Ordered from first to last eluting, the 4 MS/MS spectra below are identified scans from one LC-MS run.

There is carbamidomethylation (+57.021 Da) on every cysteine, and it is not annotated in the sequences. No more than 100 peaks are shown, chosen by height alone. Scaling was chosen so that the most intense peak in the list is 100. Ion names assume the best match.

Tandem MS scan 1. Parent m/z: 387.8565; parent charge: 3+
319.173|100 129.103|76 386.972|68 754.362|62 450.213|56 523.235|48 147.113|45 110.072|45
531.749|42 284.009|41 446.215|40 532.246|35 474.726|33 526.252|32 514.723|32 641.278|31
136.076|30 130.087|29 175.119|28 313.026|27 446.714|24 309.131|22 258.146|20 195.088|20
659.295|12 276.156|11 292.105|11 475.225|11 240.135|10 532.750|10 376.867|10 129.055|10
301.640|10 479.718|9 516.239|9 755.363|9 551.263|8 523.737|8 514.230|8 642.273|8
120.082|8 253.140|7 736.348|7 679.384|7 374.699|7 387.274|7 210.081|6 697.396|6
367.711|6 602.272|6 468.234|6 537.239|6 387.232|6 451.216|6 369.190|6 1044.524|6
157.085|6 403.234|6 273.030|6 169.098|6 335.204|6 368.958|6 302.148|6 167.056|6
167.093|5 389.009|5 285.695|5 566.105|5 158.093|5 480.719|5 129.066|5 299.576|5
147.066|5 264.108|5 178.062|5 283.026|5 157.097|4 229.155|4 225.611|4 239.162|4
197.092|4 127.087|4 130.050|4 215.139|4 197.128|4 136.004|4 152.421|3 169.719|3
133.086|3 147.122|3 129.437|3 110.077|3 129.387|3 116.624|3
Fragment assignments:
ion	m/z
y1-H2O	129.103
y6	754.362
y9-NH3^2	523.235
y1	147.113
Imm-H	110.072
y9^2	531.749
y7^2	446.215
y8^2	474.726
y4	526.252
y5	641.278
Imm-Y	136.076
y1-NH3	130.087
y7^2 M+1	446.714
internal NGH	309.131
y2-H2O	258.146
y2	276.156
y8^2 M+1	475.225
y6 M+1	755.363
y9-NH3^2 M+1	523.737
y6-H2O	736.348
b2-NH3	197.092
Match: VNGHLDSYEK
Chance of being right: 99%
Taxon: Homo sapiens

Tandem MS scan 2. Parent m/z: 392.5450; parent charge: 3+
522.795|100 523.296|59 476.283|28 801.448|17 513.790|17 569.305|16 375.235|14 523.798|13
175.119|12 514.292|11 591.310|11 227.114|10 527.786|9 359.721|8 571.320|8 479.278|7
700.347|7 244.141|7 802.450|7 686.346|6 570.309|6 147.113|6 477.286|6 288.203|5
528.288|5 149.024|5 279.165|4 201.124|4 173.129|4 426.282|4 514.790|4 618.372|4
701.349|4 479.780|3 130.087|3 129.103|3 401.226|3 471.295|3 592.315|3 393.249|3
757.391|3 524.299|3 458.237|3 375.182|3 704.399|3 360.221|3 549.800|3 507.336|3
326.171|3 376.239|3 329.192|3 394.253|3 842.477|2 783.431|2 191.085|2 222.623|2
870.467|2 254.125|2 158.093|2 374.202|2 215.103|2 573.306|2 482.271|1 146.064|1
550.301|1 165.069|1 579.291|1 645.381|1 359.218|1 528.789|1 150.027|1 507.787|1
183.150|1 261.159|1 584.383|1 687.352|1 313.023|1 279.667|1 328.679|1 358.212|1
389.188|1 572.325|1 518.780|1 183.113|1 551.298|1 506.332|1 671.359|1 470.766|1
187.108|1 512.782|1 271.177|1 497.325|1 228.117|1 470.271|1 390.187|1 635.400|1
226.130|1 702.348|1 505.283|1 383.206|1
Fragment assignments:
ion	m/z
y9^2	522.795
y9^2 M+1	523.296
y4	476.283
y7	801.448
y9-H2O^2	513.790
y3	375.235
y9^2 M+2	523.798
y1	175.119
y9-H2O^2 M+1	514.292
y5	591.310
y8^2	479.278
b6	700.347
internal SR	244.141
y7 M+1	802.450
y4 M+1	477.286
y2	288.203
internal SL	201.124
internal SL-CO	173.129
y9-H2O^2 M+2	514.790
b6 M+1	701.349
y8^2 M+1	479.780
y7^2	401.226
y5 M+1	592.315
y9^2 M+3	524.299
b3	375.182
y6	704.399
internal PLD	326.171
y3 M+1	376.239
y7-H2O	783.431
a2	191.085
y1-NH3	158.093
y5-H2O	573.306
internal RPLD	482.271
y3-NH3	358.212
internal SL-H2O	183.113
y8-NH3^2	470.766
y2-NH3	271.177
y8-H2O^2	470.271
internal SR-H2O	226.130
b6 M+2	702.348
Match: MSRPLDTSLR
Chance of being right: 99%
Taxon: Homo sapiens

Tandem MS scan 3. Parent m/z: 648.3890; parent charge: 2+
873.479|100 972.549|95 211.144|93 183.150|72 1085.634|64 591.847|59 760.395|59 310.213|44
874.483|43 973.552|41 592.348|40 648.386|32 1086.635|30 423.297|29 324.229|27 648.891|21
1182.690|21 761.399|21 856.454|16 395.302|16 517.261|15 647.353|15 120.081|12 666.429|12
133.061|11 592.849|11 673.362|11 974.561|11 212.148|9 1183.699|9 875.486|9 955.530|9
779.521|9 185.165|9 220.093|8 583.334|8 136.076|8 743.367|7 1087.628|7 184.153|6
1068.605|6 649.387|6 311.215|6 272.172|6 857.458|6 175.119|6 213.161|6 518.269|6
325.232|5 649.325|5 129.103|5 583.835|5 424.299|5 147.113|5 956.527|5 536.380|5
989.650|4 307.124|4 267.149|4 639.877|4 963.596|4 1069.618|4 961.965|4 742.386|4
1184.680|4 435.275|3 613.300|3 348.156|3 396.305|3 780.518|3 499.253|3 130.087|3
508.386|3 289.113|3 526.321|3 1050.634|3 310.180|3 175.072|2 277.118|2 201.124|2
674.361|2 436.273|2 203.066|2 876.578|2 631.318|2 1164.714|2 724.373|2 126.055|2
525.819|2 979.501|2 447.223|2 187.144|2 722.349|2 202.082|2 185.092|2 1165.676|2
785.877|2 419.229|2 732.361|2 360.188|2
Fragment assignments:
ion	m/z
y8	873.479
y9	972.549
b2	211.144
a2	183.150
y10	1085.634
y11^2	591.847
y7	760.395
internal PLV	310.213
y8 M+1	874.483
y9 M+1	973.552
y11^2 M+1	592.348
precursor^2	648.386
y10 M+1	1086.635
b4	423.297
b3	324.229
precursor^2 M+1	648.891
y11	1182.690
y7 M+1	761.399
y8-NH3	856.454
a4	395.302
y5	517.261
internal PLVLSR	666.429
y1	133.061
y11^2 M+2	592.849
y6	673.362
y9 M+2	974.561
b2 M+1	212.148
y11 M+1	1183.699
y8 M+2	875.486
y9-NH3	955.530
b7	779.521
internal LV-CO	185.165
y2	220.093
y11-NH3^2	583.334
y7-NH3	743.367
a2 M+1	184.153
y10-NH3	1068.605
precursor^2 M+2	649.387
internal PLV M+1	311.215
y8-NH3 M+1	857.458
internal LV	213.161
y5 M+1	518.269
b3 M+1	325.232
y11-NH3^2 M+1	583.835
b4 M+1	424.299
y9-NH3 M+1	956.527
b5	536.380
b9	989.650
y3	307.124
precursor-NH3^2	639.877
y7-H2O	742.386
a4 M+1	396.305
b7 M+1	780.518
y5-H2O	499.253
a5	508.386
y3-H2O	289.113
internal SS	175.072
internal LS	201.124
y6 M+1	674.361
y2-NH3	203.066
y2-H2O	202.082
Match: IPLVLSRPLSSN
Chance of being right: 99%
Taxon: Homo sapiens

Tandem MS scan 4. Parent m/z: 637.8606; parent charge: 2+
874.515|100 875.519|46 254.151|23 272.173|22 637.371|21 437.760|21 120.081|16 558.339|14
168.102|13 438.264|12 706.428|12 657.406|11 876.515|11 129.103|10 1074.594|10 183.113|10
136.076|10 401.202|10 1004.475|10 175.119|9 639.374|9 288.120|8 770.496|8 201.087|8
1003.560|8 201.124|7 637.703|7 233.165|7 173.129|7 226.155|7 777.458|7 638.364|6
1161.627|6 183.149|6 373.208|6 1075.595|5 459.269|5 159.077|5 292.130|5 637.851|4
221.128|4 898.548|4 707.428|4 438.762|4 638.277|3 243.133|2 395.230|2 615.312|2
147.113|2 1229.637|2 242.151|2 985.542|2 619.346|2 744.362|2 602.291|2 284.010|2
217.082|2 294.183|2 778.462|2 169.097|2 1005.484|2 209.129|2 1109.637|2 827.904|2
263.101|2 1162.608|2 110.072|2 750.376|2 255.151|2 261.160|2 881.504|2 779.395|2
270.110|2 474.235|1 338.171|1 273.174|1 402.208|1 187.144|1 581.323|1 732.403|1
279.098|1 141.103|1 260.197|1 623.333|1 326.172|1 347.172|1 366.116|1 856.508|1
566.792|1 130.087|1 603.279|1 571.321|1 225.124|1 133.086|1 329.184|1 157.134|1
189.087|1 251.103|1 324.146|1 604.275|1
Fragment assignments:
ion	m/z
y8	874.515
y8 M+1	875.519
b3-H2O	254.151
y8^2	437.760
Imm-F	120.081
y8^2 M+1	438.264
y6	706.428
y8 M+2	876.515
y10	1074.594
b2-H2O	183.113
b4	401.202
y1	175.119
internal SAE	288.120
internal AE	201.087
y9	1003.560
b2	201.124
internal FL-CO	233.165
a2	173.129
y7	777.458
y11	1161.627
a4	373.208
y10 M+1	1075.595
internal SA	159.077
y6 M+1	707.428
y8^2 M+2	438.762
y9-H2O	985.542
y7 M+1	778.462
internal PA	169.097
b3-H2O M+1	255.151
internal FL	261.160
internal SAE-H2O	270.110
internal PAGTF	474.235
b4 M+1	402.208
y11^2	581.323
internal PA-CO	141.103
y8-H2O	856.508
Match: LSAEPAGTFLIR
Chance of being right: 99%
Taxon: Homo sapiens

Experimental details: Sampled organism(s): Homo sapiens. Fragmentation by HCD.